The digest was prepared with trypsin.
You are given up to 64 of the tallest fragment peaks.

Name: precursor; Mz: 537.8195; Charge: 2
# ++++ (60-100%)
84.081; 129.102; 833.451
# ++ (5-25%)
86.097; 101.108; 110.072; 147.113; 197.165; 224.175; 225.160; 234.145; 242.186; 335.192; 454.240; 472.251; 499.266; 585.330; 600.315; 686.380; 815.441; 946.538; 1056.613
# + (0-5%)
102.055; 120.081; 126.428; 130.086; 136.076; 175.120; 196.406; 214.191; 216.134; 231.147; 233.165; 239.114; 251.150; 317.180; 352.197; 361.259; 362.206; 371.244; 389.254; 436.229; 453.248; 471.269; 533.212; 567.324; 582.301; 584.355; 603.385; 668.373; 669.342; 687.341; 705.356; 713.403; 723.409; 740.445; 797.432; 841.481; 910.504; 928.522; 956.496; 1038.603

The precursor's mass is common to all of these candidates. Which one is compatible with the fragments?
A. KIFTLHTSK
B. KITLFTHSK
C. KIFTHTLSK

KIFTLHTSK, labeled A. The number of matched b and y ions is 13 for A, 9 for B and 10 for C.

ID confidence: near certain, 99%
Ion assignments: 147.113 y1, 234.145 y2, 335.192 y3, 472.251 y4, 585.330 y5, 686.380 y6, 833.451 y7, 946.538 y8, 242.186 b2, 389.254 b3, 603.385 b5, 740.445 b6, 928.522 b8, 129.102 y1-H2O, 130.086 y1-NH3, 216.134 y2-H2O, 317.180 y3-H2O, 454.240 y4-H2O, 567.324 y5-H2O, 668.373 y6-H2O, 815.441 y7-H2O, 224.175 b2-H2O, 225.160 b2-NH3, 371.244 b3-H2O, 723.409 b6-NH3, 910.504 b8-H2O, 101.108 a1, 214.191 a2, 361.259 a3, 239.114 internal HT, 251.150 internal LH, 352.197 internal TLH, 362.206 internal IFT, 453.248 internal TLHT, 499.266 internal FTLH, 84.081 immonium K-NH3, 86.097 immonium L/I, 110.072 immonium H, 120.081 immonium F